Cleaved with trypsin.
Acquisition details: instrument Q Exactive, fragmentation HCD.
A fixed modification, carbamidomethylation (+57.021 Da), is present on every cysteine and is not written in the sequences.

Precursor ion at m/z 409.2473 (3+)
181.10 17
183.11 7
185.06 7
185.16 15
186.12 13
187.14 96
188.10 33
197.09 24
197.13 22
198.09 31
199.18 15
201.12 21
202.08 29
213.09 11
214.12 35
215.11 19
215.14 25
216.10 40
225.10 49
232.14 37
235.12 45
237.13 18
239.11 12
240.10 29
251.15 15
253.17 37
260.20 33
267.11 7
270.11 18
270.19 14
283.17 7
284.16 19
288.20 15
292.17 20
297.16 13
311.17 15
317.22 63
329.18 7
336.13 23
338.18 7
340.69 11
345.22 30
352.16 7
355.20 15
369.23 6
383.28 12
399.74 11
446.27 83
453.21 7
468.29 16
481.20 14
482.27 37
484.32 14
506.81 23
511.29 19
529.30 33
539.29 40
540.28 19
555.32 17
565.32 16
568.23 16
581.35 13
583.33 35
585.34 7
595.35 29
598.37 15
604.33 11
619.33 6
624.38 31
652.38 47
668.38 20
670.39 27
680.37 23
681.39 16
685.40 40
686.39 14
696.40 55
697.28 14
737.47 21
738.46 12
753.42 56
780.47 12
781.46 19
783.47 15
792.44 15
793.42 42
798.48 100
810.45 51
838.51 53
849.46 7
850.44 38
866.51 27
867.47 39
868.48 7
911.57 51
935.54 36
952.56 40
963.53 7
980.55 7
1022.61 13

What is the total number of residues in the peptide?
Residue count: 11.

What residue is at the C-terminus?
Lysine (K).

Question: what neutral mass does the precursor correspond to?
M = (m/z − 1.00728) × 3 = 1224.720 Da.

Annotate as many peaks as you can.
186.12: a2, 197.09: b2-NH3, 214.12: b2, 260.20: y2, 270.11: internal PDG, 297.16: b3-H2O, 311.17: internal NTL-H2O, 317.22: y3, 329.18: internal NTL, 383.28: internal LIR, 399.74: y7²⁺, 482.27: internal IRPD, 484.32: internal TLIR, 506.81: y9²⁺, 511.29: y5-H2O, 529.30: y5, 555.32: y10-NH3²⁺, 668.38: y6-NH3, 685.40: y6, 780.47: y7-H2O, 781.46: y7-NH3, 798.48: y7, 911.57: y8

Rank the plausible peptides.
#1 VNTLIRPDGLK | 99%

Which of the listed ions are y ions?
y2, y3, y5, y6, y7, y8 and y9.

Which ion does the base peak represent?
The ion observed at m/z 798.48 is y7. It represents the last 7 residues (IRPDGLK), charge 1+.

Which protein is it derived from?
Putative 60S ribosomal protein L23a (LMXM_06_0570, E9AKT6), residues 113 to 123.